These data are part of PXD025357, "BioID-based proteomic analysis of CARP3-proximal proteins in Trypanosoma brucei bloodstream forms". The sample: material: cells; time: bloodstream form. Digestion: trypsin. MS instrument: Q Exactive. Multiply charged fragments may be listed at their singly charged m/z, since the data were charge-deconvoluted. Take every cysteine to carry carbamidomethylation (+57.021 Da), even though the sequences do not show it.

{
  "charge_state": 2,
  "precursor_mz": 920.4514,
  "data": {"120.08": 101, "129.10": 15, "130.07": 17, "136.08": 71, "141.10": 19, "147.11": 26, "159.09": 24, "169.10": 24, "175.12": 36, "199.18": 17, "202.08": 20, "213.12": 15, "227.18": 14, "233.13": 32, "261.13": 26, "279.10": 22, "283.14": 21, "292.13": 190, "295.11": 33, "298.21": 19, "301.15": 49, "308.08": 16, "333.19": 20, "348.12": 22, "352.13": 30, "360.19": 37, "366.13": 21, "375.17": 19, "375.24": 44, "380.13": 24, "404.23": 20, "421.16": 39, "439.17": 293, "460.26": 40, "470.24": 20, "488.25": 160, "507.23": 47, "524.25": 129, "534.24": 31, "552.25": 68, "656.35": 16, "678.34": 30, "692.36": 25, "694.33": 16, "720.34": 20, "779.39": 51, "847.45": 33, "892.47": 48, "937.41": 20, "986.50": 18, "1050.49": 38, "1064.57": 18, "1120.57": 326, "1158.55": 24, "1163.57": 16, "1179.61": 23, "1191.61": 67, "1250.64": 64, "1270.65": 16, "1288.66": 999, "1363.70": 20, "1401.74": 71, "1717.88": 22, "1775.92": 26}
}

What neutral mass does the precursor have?
The value is 1838.888 Da, the product of (m/z − 1.00728) and 2.

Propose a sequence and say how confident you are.
SGFM[Oxidation]LPAPMLTSTDVTR [99%]

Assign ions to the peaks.
imm F	120.08
PA-CO internal	141.10
PA internal	169.10
y1	175.12
M[Oxidation]L-CO internal	233.13
M[Oxidation]L internal	261.13
b3	292.13
FM[Oxidation] internal	295.11
GFM[Oxidation] internal	352.13
b4-CH4SO	375.17
y3	375.24
b4-H2O	421.16
b4	439.17
b5-CH4SO	488.25
a5	524.25
b5-H2O	534.24
b5	552.25
b7-CH4SO	656.35
y6	678.34
y13-H2O(2+)	692.36
b7	720.34
y7	779.39
y8	892.47
y10	1120.57
y11	1191.61
y12-H2O	1270.65
y12	1288.66
y13	1401.74

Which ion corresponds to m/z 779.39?
That peak, m/z 779.39, is y7: the last 7 residues (TSTDVTR), charge 1+.